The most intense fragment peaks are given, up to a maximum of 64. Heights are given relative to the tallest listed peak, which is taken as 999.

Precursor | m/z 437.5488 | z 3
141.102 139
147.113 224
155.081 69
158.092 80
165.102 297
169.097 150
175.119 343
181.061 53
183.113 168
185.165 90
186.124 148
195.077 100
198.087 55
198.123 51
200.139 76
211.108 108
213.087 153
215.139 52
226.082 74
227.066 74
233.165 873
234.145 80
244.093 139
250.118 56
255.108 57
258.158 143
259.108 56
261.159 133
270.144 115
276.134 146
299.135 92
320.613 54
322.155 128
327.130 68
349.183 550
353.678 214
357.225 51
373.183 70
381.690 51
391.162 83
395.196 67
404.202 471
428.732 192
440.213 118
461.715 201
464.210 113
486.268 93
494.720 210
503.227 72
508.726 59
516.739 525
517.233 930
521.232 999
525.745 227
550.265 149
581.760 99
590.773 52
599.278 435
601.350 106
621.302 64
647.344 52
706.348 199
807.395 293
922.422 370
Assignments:
y1: 175.12
y3: 349.18
y4: 464.21
y5: 521.23
y6: 706.35
y6^2+: 353.68
y7: 807.40
y7^2+: 404.20
y8: 922.42
y8^2+: 461.72
y9^2+: 525.75
y10^2+: 599.28
b2: 261.16
y1-NH3: 158.09
y7-H2O^2+: 395.20
y9-NH3^2+: 517.23
b9-NH3^2+: 516.74
a2: 233.17
internal QD: 244.09
internal FQ: 276.13
internal FQD: 391.16
Candidate peptides:
* LFQDTK[Carbamidomethyl]GDSSR, probability 0.90
Matched intensity: 63%; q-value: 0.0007; Protein match: Serine-protein kinase ATM (ATM, Q13315); Location: 1096-1106; Taxon: Homo sapiens; Observed mass: 1309.625 Da; Order not fixed by the main ion series: none

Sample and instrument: The sample comes from Homo sapiens. The sample: material: purified recombinant MRN complex with ATM and DNA; strain: Expi293F (expression host); treatment: BS3 crosslinking with 80 bp dsDNA, ATP and ATM; extract: in-gel trypsin digest. Protease used: trypsin. The mass spectrometer used for acquisition was Orbitrap Exploris 480. Charge deconvolution was applied to those fragments whose charge was readable.